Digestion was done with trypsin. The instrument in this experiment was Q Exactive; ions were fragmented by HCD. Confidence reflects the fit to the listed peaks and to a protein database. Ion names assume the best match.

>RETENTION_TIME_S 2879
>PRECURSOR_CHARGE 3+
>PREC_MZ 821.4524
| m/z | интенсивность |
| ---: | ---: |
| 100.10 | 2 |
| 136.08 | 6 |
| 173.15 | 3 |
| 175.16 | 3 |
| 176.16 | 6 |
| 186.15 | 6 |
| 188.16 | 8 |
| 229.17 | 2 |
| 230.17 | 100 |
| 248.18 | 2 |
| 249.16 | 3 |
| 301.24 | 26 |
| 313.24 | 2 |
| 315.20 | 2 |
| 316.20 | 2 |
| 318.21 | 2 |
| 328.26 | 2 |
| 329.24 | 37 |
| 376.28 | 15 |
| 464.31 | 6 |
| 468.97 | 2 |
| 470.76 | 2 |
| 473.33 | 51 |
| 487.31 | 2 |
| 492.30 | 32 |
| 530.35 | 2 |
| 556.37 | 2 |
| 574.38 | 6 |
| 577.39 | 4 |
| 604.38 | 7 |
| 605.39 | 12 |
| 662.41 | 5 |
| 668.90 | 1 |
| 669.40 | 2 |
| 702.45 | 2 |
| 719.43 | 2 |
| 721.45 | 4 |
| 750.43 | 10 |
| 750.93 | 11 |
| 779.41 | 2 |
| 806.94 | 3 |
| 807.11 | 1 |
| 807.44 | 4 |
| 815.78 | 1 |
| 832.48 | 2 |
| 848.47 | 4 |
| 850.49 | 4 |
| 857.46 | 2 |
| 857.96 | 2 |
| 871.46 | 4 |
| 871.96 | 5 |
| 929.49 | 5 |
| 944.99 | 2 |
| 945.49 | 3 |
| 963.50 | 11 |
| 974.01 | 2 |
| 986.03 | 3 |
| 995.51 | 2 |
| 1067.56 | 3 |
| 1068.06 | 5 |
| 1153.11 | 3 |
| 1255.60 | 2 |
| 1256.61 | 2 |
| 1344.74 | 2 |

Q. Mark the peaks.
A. 376.28: y1, 473.33: y2, 574.38: y3, 721.45: y4, 850.49: y5, 604.38: y6(2+), 668.90: y7(2+), 750.43: y8(2+), 929.49: y12(2+), 986.03: y13(2+), 1067.56: y14(2+), 329.24: b1, 492.30: b2, 605.39: b3, 662.41: b4, 719.43: b5, 848.47: b6, 963.50: b7, 1255.60: b9, 806.94: b10(2+), 871.46: b11(2+), 944.99: b12(2+), 995.51: b13(2+), 556.37: y3-18, 832.48: y5-18, 945.49: b7-18, 301.24: a1, 464.31: a2, 577.39: a3, 815.78: p-17(3+), 487.31: int. EK[+229.1629], 779.41: int. YEK[+229.1629]E, 136.08: Y immonium, 230.17: intact tag, 669.40: y7(2+) iso1, 750.93: y8(2+) iso1, 807.44: b10(2+) iso1, 871.96: b11(2+) iso1, 1068.06: y14(2+) iso1, 1256.61: b9 iso1

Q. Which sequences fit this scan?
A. [+229.1629]-VYIGGEDYEK[+229.1629]EFTPK[+229.1629] (99%)

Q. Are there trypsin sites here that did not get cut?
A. n = 1; after K10.

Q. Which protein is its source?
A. Indolethylamine N-methyltransferase (Inmt, P40936), residues 5 to 19.